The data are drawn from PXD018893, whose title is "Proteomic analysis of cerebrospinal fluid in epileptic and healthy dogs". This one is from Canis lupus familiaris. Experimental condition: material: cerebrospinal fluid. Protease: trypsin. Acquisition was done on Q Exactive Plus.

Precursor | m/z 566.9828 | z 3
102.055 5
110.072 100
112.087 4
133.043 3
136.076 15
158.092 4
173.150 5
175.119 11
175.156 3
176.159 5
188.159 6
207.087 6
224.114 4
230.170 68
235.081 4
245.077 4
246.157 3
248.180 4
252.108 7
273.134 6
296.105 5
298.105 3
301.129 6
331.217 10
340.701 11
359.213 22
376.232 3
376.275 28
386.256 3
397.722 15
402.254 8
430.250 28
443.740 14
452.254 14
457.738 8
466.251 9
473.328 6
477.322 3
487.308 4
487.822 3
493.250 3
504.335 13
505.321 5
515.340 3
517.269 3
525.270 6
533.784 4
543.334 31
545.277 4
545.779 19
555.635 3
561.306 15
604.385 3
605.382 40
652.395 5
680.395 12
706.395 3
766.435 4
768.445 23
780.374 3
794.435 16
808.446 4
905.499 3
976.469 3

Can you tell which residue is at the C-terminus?
Lysine, K.

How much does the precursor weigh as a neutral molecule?
1697.927 Da, i.e. (m/z − 1.00728) × 3.

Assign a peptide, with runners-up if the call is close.
[+229.1629]-EALHNHYTQK[+229.1629] (99%)

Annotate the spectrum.
y1+ at 376.275; y2+ at 504.335; y3+ at 605.382; y4+ at 768.445; y5+ at 905.499; b1+ at 359.213; b2+ at 430.250; b3+ at 543.334; b4+ at 680.395; b4++ at 340.701; b5+ at 794.435; b5++ at 397.722; b6++ at 466.251; y2-NH3+ at 487.308; b6-NH3++ at 457.738; a1+ at 331.217; a2+ at 402.254; a3+ at 515.340; a4+ at 652.395; a5+ at 766.435; precursor-NH3+++ at 561.306; HN-CO internal at 224.114; HN internal at 252.108; HY-CO internal at 273.134; HY internal at 301.129; imm E at 102.055; imm H at 110.072; imm Y at 136.076; cleaved tag at 230.170

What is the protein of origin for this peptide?
Ig-like domain-containing protein (A0A8C0M9A5), residues 515 to 524; number of other genes with the same peptide: 21.

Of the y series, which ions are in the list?
y1, y2, y3, y4 and y5.

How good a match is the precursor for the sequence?
The mass error is +0.6 ppm, as the calculated m/z is 566.9824.